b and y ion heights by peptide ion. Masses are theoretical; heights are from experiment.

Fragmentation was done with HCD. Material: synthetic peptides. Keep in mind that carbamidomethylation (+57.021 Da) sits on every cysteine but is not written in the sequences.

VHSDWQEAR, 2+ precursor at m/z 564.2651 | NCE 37
[
175.119 (0.11) "y1",
237.135 (0.59) "b2",
246.156 (0.23) "y2",
324.167 (0.04) "b3",
375.199 (0.02) "y3",
439.194 (0.02) "b4",
503.257 (0.05) "y4",
514.731 (0.26) "y8 2+",
625.273 (0.01) "b5",
689.337 (0.50) "y5",
753.331 (0.01) "b6",
804.363 (0.22) "y6",
882.374 (0.01) "b7",
891.396 (1.00) "y7",
1028.454 (0.03) "y8"
]

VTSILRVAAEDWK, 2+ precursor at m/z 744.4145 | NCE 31
[
147.113 (0.25) "y1",
201.123 (0.06) "b2",
333.192 (0.86) "y2",
401.239 (0.01) "b4",
448.219 (0.10) "y3",
514.324 (0.01) "b5",
544.298 (0.01) "y9 2+",
577.262 (0.05) "y4",
578.322 (0.01) "b11 2+",
644.356 (0.06) "y11 2+",
648.299 (0.06) "y5",
670.425 (0.04) "b6",
671.362 (0.02) "b12 2+",
694.880 (0.11) "y12 2+",
719.336 (0.04) "y6",
769.493 (0.03) "b7",
818.404 (0.03) "y7",
840.530 (0.08) "b8",
911.567 (0.05) "b9",
974.505 (0.03) "y8",
1040.610 (0.13) "b10",
1087.589 (0.03) "y9",
1155.637 (1.00) "b11",
1200.674 (0.01) "y10",
1287.706 (0.05) "y11",
1341.716 (0.14) "b12",
1388.753 (0.01) "y12"
]

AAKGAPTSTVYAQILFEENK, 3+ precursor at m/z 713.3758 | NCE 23
[
147.113 (0.09) "y1",
261.156 (0.20) "y2",
390.198 (0.18) "y3",
390.200 (0.18) "y6 2+",
393.211 (0.08) "b9 2+",
399.235 (0.20) "b5",
442.745 (0.17) "b10 2+",
446.742 (0.03) "y7 2+",
510.772 (0.08) "y8 2+",
519.241 (0.31) "y4",
524.277 (0.30) "b11 2+",
546.290 (0.11) "y9 2+",
559.796 (0.22) "b12 2+",
597.336 (0.11) "b7",
623.825 (0.48) "b13 2+",
627.822 (0.23) "y10 2+",
666.309 (0.76) "y5",
680.367 (0.45) "b14 2+",
684.367 (0.03) "b8",
736.909 (0.15) "b15 2+",
779.393 (1.00) "y6",
785.415 (0.22) "b9",
810.443 (0.05) "b16 2+",
884.484 (0.43) "b10",
892.477 (0.45) "y7",
939.486 (0.15) "b18 2+",
1020.536 (0.41) "y8",
1047.547 (0.13) "b11",
1091.573 (0.39) "y9",
1118.584 (0.13) "b12",
1246.643 (0.15) "b13",
1254.636 (0.49) "y10"
]